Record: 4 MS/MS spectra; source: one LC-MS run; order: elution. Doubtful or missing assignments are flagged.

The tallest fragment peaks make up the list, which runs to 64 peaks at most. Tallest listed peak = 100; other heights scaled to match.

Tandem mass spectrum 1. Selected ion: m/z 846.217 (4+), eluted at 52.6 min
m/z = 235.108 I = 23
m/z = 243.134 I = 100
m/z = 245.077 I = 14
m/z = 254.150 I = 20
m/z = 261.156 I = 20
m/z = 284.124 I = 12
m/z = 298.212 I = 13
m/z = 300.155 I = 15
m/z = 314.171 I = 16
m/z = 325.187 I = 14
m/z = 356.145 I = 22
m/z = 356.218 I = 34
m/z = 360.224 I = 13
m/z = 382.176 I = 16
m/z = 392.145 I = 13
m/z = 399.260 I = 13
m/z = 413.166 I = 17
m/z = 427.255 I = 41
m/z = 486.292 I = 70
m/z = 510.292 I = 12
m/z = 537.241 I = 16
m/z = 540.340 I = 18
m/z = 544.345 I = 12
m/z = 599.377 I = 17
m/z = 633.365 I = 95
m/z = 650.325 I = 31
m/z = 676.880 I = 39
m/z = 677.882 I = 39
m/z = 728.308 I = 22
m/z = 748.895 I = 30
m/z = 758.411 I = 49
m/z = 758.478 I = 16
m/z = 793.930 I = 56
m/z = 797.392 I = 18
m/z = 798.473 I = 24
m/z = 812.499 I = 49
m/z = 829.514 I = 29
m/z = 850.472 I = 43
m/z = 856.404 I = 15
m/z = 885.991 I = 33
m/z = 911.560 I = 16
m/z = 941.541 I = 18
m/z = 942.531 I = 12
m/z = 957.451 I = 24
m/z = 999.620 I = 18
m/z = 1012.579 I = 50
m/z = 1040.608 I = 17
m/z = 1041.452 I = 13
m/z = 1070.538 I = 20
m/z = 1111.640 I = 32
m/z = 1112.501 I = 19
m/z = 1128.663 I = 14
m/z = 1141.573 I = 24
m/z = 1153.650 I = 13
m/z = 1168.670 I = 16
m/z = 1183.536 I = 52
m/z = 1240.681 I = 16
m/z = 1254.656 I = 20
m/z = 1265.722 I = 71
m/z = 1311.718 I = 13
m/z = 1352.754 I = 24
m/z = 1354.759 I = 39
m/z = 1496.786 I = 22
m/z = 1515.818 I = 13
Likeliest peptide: IEIALTKPADTVEDLALAYSPGVAEPVREIAK picked at isotope +2
Estimated confidence: 99%
Calculated monoisotopic mass: 3378.8286 Da; Bonds covered: 17 of 31; Measured neutral mass: 3380.839 Da (M+2 peak); Residues whose order the peaks leave open: I1-E2, T6-T11, V12-D14, P26-K32
Explained peaks:
m/z = 235.108 I = 23 id = int. AY
m/z = 243.134 I = 100 id = b_2
m/z = 245.077 I = 14 id = int. ED
m/z = 254.150 I = 20 id = int. PGV
m/z = 261.156 I = 20 id = unknown
m/z = 284.124 I = 12 id = int. PAD
m/z = 298.212 I = 13 id = int. IAL
m/z = 300.155 I = 15 id = int. DLA
m/z = 314.171 I = 16 id = int. EIA
m/z = 325.187 I = 14 id = int. PGVA
m/z = 356.145 I = 22 id = unknown
m/z = 356.218 I = 34 id = b_3
m/z = 360.224 I = 13 id = unknown
m/z = 382.176 I = 16 id = unknown
m/z = 392.145 I = 13 id = unknown
m/z = 399.260 I = 13 id = a_4
m/z = 413.166 I = 17 id = unknown
m/z = 427.255 I = 41 id = b_4
m/z = 486.292 I = 70 id = unknown
m/z = 510.292 I = 12 id = unknown
m/z = 537.241 I = 16 id = unknown
m/z = 540.340 I = 18 id = b_5
m/z = 544.345 I = 12 id = unknown
m/z = 599.377 I = 17 id = unknown
m/z = 633.365 I = 95 id = y_12^2+
m/z = 650.325 I = 31 id = unknown
m/z = 676.880 I = 39 id = y_13^2+
m/z = 677.882 I = 39 id = unknown
m/z = 728.308 I = 22 id = unknown
m/z = 748.895 I = 30 id = b_14^2+
m/z = 758.411 I = 49 id = y_14^2+
m/z = 758.478 I = 16 id = unknown
m/z = 793.930 I = 56 id = y_15^2+
m/z = 797.392 I = 18 id = unknown
m/z = 798.473 I = 24 id = unknown
m/z = 812.499 I = 49 id = y_7
m/z = 829.514 I = 29 id = unknown
m/z = 850.472 I = 43 id = y_16^2+
m/z = 856.404 I = 15 id = unknown
m/z = 885.991 I = 33 id = y_17^2+
m/z = 911.560 I = 16 id = unknown
m/z = 941.541 I = 18 id = y_8
m/z = 942.531 I = 12 id = y_18^2+
m/z = 957.451 I = 24 id = unknown
m/z = 999.620 I = 18 id = unknown
m/z = 1012.579 I = 50 id = y_9
m/z = 1040.608 I = 17 id = unknown
m/z = 1041.452 I = 13 id = unknown
m/z = 1070.538 I = 20 id = unknown
m/z = 1111.640 I = 32 id = y_10
m/z = 1112.501 I = 19 id = unknown
m/z = 1128.663 I = 14 id = unknown
m/z = 1141.573 I = 24 id = unknown
m/z = 1153.650 I = 13 id = b_11
m/z = 1168.670 I = 16 id = y_11
m/z = 1183.536 I = 52 id = unknown
m/z = 1240.681 I = 16 id = unknown
m/z = 1254.656 I = 20 id = unknown
m/z = 1265.722 I = 71 id = y_12
m/z = 1311.718 I = 13 id = unknown
m/z = 1352.754 I = 24 id = y_13
m/z = 1354.759 I = 39 id = unknown
m/z = 1496.786 I = 22 id = b_14
m/z = 1515.818 I = 13 id = y_14

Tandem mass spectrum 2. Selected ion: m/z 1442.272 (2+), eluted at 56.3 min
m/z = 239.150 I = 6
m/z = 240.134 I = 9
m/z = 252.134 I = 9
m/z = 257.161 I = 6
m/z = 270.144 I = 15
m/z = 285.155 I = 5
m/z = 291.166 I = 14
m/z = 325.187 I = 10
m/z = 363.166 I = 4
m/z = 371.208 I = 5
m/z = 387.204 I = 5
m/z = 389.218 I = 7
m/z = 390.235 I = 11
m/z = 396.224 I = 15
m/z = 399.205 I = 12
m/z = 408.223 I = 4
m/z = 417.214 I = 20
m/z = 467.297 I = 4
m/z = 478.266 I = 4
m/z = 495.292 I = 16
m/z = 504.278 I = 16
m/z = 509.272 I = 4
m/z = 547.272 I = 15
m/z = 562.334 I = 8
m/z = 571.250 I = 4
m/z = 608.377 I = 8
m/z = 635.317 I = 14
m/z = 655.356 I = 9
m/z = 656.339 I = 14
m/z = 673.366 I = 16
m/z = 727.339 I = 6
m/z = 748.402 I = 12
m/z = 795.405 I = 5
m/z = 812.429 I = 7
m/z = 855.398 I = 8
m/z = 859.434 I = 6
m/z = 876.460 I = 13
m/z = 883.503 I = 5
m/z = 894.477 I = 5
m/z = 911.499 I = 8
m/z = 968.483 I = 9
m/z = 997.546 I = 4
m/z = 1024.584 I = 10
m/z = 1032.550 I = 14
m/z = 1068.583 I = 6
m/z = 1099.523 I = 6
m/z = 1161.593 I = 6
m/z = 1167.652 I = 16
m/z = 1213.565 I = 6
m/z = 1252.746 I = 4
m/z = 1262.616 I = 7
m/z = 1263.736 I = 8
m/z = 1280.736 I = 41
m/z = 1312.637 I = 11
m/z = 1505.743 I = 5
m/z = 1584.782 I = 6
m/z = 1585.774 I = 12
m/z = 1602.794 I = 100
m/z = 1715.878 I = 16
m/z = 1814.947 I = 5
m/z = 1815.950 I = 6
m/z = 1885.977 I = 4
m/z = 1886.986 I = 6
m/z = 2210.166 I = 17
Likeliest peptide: KQPATFPLNAVIPGWTEGVQLMNVGSK picked at isotope +1
Estimated confidence: 99%
Calculated monoisotopic mass: 2881.5160 Da; Bonds covered: 16 of 26; Measured neutral mass: 2882.529 Da (M+1 peak); Residues whose order the peaks leave open: K1-Q2, P3-F6, P7-L8, G14-T16, G18-V19, G25-K27
Explained peaks:
m/z = 239.150 I = 6 id = b_2-H2O
m/z = 240.134 I = 9 id = b_2-NH3
m/z = 252.134 I = 9 id = int. PAT-H2O
m/z = 257.161 I = 6 id = b_2
m/z = 270.144 I = 15 id = int. PAT
m/z = 285.155 I = 5 id = int. NAV
m/z = 291.166 I = 14 id = y_3
m/z = 325.187 I = 10 id = int. PLN
m/z = 363.166 I = 4 id = unknown
m/z = 371.208 I = 5 id = unknown
m/z = 387.204 I = 5 id = unknown
m/z = 389.218 I = 7 id = unknown
m/z = 390.235 I = 11 id = y_4
m/z = 396.224 I = 15 id = int. PLNA
m/z = 399.205 I = 12 id = unknown
m/z = 408.223 I = 4 id = b_4-NH3
m/z = 417.214 I = 20 id = int. PATF
m/z = 467.297 I = 4 id = unknown
m/z = 478.266 I = 4 id = unknown
m/z = 495.292 I = 16 id = int. PLNAV
m/z = 504.278 I = 16 id = y_5
m/z = 509.272 I = 4 id = b_5-NH3
m/z = 547.272 I = 15 id = unknown
m/z = 562.334 I = 8 id = unknown
m/z = 571.250 I = 4 id = int. PGWTE
m/z = 608.377 I = 8 id = int. PLNAVI
m/z = 635.317 I = 14 id = y_6
m/z = 655.356 I = 9 id = b_6-H2O
m/z = 656.339 I = 14 id = b_6-NH3
m/z = 673.366 I = 16 id = b_6
m/z = 727.339 I = 6 id = unknown
m/z = 748.402 I = 12 id = y_7
m/z = 795.405 I = 5 id = unknown
m/z = 812.429 I = 7 id = unknown
m/z = 855.398 I = 8 id = unknown
m/z = 859.434 I = 6 id = y_8-NH3
m/z = 876.460 I = 13 id = y_8
m/z = 883.503 I = 5 id = b_8
m/z = 894.477 I = 5 id = unknown
m/z = 911.499 I = 8 id = unknown
m/z = 968.483 I = 9 id = unknown
m/z = 997.546 I = 4 id = b_9
m/z = 1024.584 I = 10 id = unknown
m/z = 1032.550 I = 14 id = y_10
m/z = 1068.583 I = 6 id = b_10
m/z = 1099.523 I = 6 id = unknown
m/z = 1161.593 I = 6 id = y_11
m/z = 1167.652 I = 16 id = b_11
m/z = 1213.565 I = 6 id = unknown
m/z = 1252.746 I = 4 id = a_12
m/z = 1262.616 I = 7 id = unknown
m/z = 1263.736 I = 8 id = unknown
m/z = 1280.736 I = 41 id = b_12
m/z = 1312.637 I = 11 id = unknown
m/z = 1505.743 I = 5 id = y_14
m/z = 1584.782 I = 6 id = y_15-H2O
m/z = 1585.774 I = 12 id = y_15-NH3
m/z = 1602.794 I = 100 id = y_15
m/z = 1715.878 I = 16 id = y_16
m/z = 1814.947 I = 5 id = y_17
m/z = 1815.950 I = 6 id = y_17 iso1
m/z = 1885.977 I = 4 id = y_18
m/z = 1886.986 I = 6 id = y_18 iso1
m/z = 2210.166 I = 17 id = y_21

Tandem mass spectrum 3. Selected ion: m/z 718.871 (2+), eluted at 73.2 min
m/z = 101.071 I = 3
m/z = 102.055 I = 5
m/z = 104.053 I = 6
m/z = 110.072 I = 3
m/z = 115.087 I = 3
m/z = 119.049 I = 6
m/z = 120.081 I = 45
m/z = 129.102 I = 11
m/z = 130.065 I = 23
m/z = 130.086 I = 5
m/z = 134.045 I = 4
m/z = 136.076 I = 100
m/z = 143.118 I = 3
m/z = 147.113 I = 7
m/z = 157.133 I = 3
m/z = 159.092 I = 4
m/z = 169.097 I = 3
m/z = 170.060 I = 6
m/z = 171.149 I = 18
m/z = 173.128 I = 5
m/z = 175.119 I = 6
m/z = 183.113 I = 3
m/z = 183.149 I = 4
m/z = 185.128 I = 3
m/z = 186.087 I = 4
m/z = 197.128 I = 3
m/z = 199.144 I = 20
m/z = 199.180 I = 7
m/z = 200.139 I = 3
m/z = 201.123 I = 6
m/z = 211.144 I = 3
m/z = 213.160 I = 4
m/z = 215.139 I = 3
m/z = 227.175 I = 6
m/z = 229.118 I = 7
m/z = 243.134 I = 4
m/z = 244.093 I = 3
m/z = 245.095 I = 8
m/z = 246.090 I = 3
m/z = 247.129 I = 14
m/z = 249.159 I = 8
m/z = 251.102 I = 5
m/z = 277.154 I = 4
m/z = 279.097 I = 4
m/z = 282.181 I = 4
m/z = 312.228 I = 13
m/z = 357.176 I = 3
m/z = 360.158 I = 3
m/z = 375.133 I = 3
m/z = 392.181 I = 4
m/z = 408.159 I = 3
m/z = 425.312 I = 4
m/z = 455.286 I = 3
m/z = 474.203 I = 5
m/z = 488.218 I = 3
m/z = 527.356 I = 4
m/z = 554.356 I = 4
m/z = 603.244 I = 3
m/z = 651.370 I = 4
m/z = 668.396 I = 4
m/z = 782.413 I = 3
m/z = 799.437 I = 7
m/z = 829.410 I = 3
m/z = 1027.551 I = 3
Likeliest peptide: VVLLENMLDYID
Estimated confidence: 99%
Calculated monoisotopic mass: 1435.7269 Da; Bonds covered: 9 of 11; Measured neutral mass: 1435.727 Da; Residues whose order the peaks leave open: L8-D9
Explained peaks:
m/z = 101.071 I = 3 id = unknown
m/z = 102.055 I = 5 id = Imm-E
m/z = 104.053 I = 6 id = Imm-M
m/z = 110.072 I = 3 id = unknown
m/z = 115.087 I = 3 id = unknown
m/z = 119.049 I = 6 id = unknown
m/z = 120.081 I = 45 id = unknown
m/z = 129.102 I = 11 id = unknown
m/z = 130.065 I = 23 id = unknown
m/z = 130.086 I = 5 id = unknown
m/z = 134.045 I = 4 id = y_1
m/z = 136.076 I = 100 id = Imm-Y
m/z = 143.118 I = 3 id = unknown
m/z = 147.113 I = 7 id = unknown
m/z = 157.133 I = 3 id = unknown
m/z = 159.092 I = 4 id = unknown
m/z = 169.097 I = 3 id = unknown
m/z = 170.060 I = 6 id = unknown
m/z = 171.149 I = 18 id = a_2
m/z = 173.128 I = 5 id = unknown
m/z = 175.119 I = 6 id = unknown
m/z = 183.113 I = 3 id = unknown
m/z = 183.149 I = 4 id = unknown
m/z = 185.128 I = 3 id = unknown
m/z = 186.087 I = 4 id = unknown
m/z = 197.128 I = 3 id = unknown
m/z = 199.144 I = 20 id = b_2
m/z = 199.180 I = 7 id = int. LL-CO
m/z = 200.139 I = 3 id = unknown
m/z = 201.123 I = 6 id = unknown
m/z = 211.144 I = 3 id = unknown
m/z = 213.160 I = 4 id = int. VL
m/z = 215.139 I = 3 id = int. LE-CO
m/z = 227.175 I = 6 id = int. LL
m/z = 229.118 I = 7 id = y_2-H2O
m/z = 243.134 I = 4 id = int. LE
m/z = 244.093 I = 3 id = int. EN
m/z = 245.095 I = 8 id = unknown
m/z = 246.090 I = 3 id = int. NM
m/z = 247.129 I = 14 id = y_2
m/z = 249.159 I = 8 id = int. YI-CO
m/z = 251.102 I = 5 id = int. DY-CO
m/z = 277.154 I = 4 id = int. YI
m/z = 279.097 I = 4 id = int. DY
m/z = 282.181 I = 4 id = unknown
m/z = 312.228 I = 13 id = b_3
m/z = 357.176 I = 3 id = int. LEN
m/z = 360.158 I = 3 id = int. MLD
m/z = 375.133 I = 3 id = int. ENM
m/z = 392.181 I = 4 id = y_3-H2O
m/z = 408.159 I = 3 id = unknown
m/z = 425.312 I = 4 id = b_4
m/z = 455.286 I = 3 id = int. VLLE
m/z = 474.203 I = 5 id = int. NMLD
m/z = 488.218 I = 3 id = int. LENM
m/z = 527.356 I = 4 id = unknown
m/z = 554.356 I = 4 id = b_5
m/z = 603.244 I = 3 id = unknown
m/z = 651.370 I = 4 id = b_6-NH3
m/z = 668.396 I = 4 id = b_6
m/z = 782.413 I = 3 id = b_7-NH3
m/z = 799.437 I = 7 id = b_7
m/z = 829.410 I = 3 id = unknown
m/z = 1027.551 I = 3 id = b_9

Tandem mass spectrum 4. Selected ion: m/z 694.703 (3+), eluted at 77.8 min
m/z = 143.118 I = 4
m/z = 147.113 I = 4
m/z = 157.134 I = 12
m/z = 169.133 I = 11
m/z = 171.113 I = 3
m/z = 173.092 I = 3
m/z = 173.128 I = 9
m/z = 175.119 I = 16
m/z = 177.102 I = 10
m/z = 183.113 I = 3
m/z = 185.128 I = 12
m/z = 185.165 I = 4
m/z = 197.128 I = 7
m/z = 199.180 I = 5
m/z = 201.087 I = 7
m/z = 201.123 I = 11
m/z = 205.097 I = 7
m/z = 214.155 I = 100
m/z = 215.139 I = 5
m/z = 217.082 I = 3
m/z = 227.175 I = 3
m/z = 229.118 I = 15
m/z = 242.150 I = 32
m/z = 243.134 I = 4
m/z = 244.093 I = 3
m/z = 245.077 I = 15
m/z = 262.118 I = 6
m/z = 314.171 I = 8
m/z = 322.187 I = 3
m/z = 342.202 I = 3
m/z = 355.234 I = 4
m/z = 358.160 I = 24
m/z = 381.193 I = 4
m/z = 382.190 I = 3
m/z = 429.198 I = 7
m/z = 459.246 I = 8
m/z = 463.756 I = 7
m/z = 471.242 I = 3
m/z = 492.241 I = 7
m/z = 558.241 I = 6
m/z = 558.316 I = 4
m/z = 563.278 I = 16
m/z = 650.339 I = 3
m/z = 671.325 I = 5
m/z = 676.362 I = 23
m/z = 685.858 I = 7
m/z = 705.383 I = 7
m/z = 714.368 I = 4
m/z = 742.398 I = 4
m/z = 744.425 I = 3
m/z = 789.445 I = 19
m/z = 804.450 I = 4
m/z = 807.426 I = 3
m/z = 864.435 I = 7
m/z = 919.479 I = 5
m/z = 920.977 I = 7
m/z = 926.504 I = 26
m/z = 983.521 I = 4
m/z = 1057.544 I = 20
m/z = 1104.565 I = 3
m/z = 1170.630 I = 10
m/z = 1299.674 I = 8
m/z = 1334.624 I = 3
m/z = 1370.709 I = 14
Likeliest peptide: [+57.0215]-ALLDEIAELMHILASTER
Estimated confidence: 65%
Alternatives: anything else - 35%
Measured neutral mass: 2081.087 Da
Explained peaks:
m/z = 143.118 I = 4 id = unknown
m/z = 147.113 I = 4 id = unknown
m/z = 157.134 I = 12 id = int. IA-CO
m/z = 169.133 I = 11 id = unknown
m/z = 171.113 I = 3 id = unknown
m/z = 173.092 I = 3 id = int. AE-CO
m/z = 173.128 I = 9 id = unknown
m/z = 175.119 I = 16 id = y_1
m/z = 177.102 I = 10 id = unknown
m/z = 183.113 I = 3 id = unknown
m/z = 185.128 I = 12 id = int. IA
m/z = 185.165 I = 4 id = unknown
m/z = 197.128 I = 7 id = unknown
m/z = 199.180 I = 5 id = int. LL-CO
m/z = 201.087 I = 7 id = int. AE
m/z = 201.123 I = 11 id = int. LD-CO
m/z = 205.097 I = 7 id = unknown
m/z = 214.155 I = 100 id = a_2
m/z = 215.139 I = 5 id = int. EI-CO
m/z = 217.082 I = 3 id = int. DE-CO
m/z = 227.175 I = 3 id = int. LL
m/z = 229.118 I = 15 id = int. LD
m/z = 242.150 I = 32 id = b_2
m/z = 243.134 I = 4 id = int. EI
m/z = 244.093 I = 3 id = unknown
m/z = 245.077 I = 15 id = int. DE
m/z = 262.118 I = 6 id = unknown
m/z = 314.171 I = 8 id = int. EIA
m/z = 322.187 I = 3 id = unknown
m/z = 342.202 I = 3 id = int. LLD
m/z = 355.234 I = 4 id = b_3
m/z = 358.160 I = 24 id = int. LDE
m/z = 381.193 I = 4 id = unknown
m/z = 382.190 I = 3 id = int. LMH
m/z = 429.198 I = 7 id = int. DEIA
m/z = 459.246 I = 8 id = unknown
m/z = 463.756 I = 7 id = y_8^2+
m/z = 471.242 I = 3 id = int. LLDE
m/z = 492.241 I = 7 id = y_4
m/z = 558.241 I = 6 id = unknown
m/z = 558.316 I = 4 id = unknown
m/z = 563.278 I = 16 id = y_5
m/z = 650.339 I = 3 id = y_11^2+
m/z = 671.325 I = 5 id = unknown
m/z = 676.362 I = 23 id = y_6
m/z = 685.858 I = 7 id = y_12^2+
m/z = 705.383 I = 7 id = unknown
m/z = 714.368 I = 4 id = unknown
m/z = 742.398 I = 4 id = y_13^2+
m/z = 744.425 I = 3 id = unknown
m/z = 789.445 I = 19 id = y_7
m/z = 804.450 I = 4 id = unknown
m/z = 807.426 I = 3 id = unknown
m/z = 864.435 I = 7 id = y_15^2+
m/z = 919.479 I = 5 id = unknown
m/z = 920.977 I = 7 id = y_16^2+
m/z = 926.504 I = 26 id = y_8
m/z = 983.521 I = 4 id = unknown
m/z = 1057.544 I = 20 id = y_9
m/z = 1104.565 I = 3 id = unknown
m/z = 1170.630 I = 10 id = y_10
m/z = 1299.674 I = 8 id = y_11
m/z = 1334.624 I = 3 id = unknown
m/z = 1370.709 I = 14 id = y_12

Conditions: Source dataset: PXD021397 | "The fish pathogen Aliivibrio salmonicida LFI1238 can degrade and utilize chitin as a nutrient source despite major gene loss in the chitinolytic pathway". Sample origin: Aliivibrio salmonicida LFI1238. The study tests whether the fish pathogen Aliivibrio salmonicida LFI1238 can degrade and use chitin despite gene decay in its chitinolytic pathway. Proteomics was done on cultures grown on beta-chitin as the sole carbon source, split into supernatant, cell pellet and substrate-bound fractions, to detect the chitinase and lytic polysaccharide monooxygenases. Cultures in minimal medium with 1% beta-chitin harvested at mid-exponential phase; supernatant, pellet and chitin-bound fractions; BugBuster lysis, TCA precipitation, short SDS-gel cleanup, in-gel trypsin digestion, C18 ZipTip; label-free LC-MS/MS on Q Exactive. Sample conditions: strain: LFI1238; medium: minimal medium with 1% beta-chitin as sole carbon source; time: mid-exponential phase. Protease: trypsin. MS2 spectra: HCD, acquired on Q Exactive.